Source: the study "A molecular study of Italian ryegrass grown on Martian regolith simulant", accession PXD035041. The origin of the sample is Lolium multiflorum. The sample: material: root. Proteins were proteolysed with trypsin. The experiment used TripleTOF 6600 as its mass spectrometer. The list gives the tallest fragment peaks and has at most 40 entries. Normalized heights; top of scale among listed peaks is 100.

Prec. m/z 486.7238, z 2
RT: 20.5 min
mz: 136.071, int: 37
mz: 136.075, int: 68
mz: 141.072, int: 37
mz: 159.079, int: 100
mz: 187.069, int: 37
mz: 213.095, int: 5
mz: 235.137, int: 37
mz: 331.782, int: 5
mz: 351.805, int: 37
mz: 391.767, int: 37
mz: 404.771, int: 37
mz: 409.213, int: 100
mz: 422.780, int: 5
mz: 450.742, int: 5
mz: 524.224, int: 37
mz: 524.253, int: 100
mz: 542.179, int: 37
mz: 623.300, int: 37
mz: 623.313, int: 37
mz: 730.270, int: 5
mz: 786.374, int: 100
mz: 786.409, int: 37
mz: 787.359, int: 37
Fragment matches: 409.213: y3 +M[+31.9898]VK | 524.253: y4 +D | 623.313: y5 +V | 786.374: y6 +Y | 187.069: b2 +GE | 159.079: a2 | 136.075: Imm-Y
Best match: GEYVDM[+31.9898]VK [high]
Modified residues: dioxidation on M6
Elemental formula: C41H65N9O16S
Precursor error: +6.2 ppm
Bonds covered: 4 of 7
Species: Lolium multiflorum
Measured neutral mass: 971.433 Da